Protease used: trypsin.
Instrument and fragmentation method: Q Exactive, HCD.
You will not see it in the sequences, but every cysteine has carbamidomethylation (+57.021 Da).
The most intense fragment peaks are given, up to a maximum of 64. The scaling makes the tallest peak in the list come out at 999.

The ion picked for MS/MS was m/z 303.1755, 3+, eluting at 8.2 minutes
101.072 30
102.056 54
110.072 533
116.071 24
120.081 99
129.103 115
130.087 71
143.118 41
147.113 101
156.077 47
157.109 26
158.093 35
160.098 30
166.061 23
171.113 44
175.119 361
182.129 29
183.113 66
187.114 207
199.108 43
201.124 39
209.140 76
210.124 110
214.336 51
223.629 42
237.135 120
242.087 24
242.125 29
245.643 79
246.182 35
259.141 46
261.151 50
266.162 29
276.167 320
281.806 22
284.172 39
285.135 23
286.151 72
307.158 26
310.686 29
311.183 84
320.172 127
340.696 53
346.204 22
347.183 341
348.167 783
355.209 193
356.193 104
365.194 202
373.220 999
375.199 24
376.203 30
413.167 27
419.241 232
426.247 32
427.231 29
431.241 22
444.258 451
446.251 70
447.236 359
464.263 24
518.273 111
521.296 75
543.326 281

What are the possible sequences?
QVHVAPTR [99%]

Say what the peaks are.
101.07 = a1+; 110.07 = immonium H; 143.12 = VA-CO internal; 157.11 = y1-H2O+; 158.09 = y1-NH3+; 171.11 = VA internal; 175.12 = y1+; 187.11 = y3++; 199.11 = PT internal; 209.14 = VH-CO internal; 210.12 = b2-H2O+; 223.63 = b4-H2O++; 237.14 = VH internal; 259.14 = y2-NH3+; 276.17 = y2+; 340.70 = y6++; 347.18 = b3-H2O+; 348.17 = b3-NH3+; 355.21 = y3-H2O+; 356.19 = y3-NH3+; 365.19 = b3+; 373.22 = y3+; 426.25 = y4-H2O+; 427.23 = y4-NH3+; 444.26 = y4+; 446.25 = b4-H2O+; 447.24 = b4-NH3+; 464.26 = b4+; 518.27 = b5-NH3+; 543.33 = y5+

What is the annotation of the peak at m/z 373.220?
The m/z 373.220 peak is y3+, meaning the last 3 residues (PTR), charge 1+.

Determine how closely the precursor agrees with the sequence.
The theoretical m/z is 303.1751, which gives an error of +1.2 ppm.